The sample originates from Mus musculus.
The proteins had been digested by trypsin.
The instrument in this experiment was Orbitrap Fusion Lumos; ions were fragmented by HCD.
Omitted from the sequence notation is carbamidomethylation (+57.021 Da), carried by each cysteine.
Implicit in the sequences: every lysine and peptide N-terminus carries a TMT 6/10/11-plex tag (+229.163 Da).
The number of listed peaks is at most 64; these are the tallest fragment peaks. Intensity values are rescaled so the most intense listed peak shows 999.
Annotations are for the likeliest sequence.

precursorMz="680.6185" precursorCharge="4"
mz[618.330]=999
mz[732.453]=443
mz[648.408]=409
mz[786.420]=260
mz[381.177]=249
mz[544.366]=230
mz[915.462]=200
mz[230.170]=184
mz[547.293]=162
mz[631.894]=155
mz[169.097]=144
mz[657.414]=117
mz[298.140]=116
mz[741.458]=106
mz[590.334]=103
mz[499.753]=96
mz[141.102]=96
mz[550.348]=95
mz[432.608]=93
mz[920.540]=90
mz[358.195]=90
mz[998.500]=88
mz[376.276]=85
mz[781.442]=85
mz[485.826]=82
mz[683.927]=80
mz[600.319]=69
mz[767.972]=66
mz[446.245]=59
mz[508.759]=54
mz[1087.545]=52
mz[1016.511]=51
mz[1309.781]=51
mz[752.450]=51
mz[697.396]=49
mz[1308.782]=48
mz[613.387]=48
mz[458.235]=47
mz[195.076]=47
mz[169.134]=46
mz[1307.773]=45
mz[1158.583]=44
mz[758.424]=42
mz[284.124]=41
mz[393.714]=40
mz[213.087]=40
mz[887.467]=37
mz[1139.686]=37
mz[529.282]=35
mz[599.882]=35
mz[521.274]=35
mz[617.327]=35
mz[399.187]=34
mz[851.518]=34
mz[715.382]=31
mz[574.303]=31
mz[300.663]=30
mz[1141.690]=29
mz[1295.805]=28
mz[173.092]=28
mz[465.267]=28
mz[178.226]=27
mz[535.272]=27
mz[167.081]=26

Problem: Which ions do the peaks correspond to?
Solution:
141.102 internal-AP-28
169.097 internal-AP
173.092 internal-TA
230.170 tag ion
298.140 internal-PAE
376.276 y1
399.187 internal-ETAP
446.245 b2
465.267 y8^3
485.826 y5-98^2
529.282 b3-18
544.366 y3
547.293 b3
550.348 y6-98^2
590.334 y6-18^2
599.882 y7-98^2
600.319 b4-18
613.387 y4-98
618.330 b4
648.408 y8-98^2
683.927 y9-98^2
697.396 y8^2
715.382 b5
732.453 y10-98^2
758.424 a6
767.972 y11-98^2
781.442 y10^2
786.420 b6
851.518 internal-PAPVEK
887.467 a7
915.462 b7
998.500 b8-18
1016.511 b8
1087.545 b9
1158.583 b10
1295.805 y8-98

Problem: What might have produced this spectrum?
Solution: SETAPAETAAPAPVEKS[Phospho]PAK, probability 99%

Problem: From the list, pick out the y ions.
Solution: y1, y3, y8 and y10.

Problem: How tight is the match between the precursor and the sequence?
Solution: We calculate m/z 680.6185, so the error is 0.0 ppm.

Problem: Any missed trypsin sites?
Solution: The enzyme failed to cut after K16, giving a count of 1.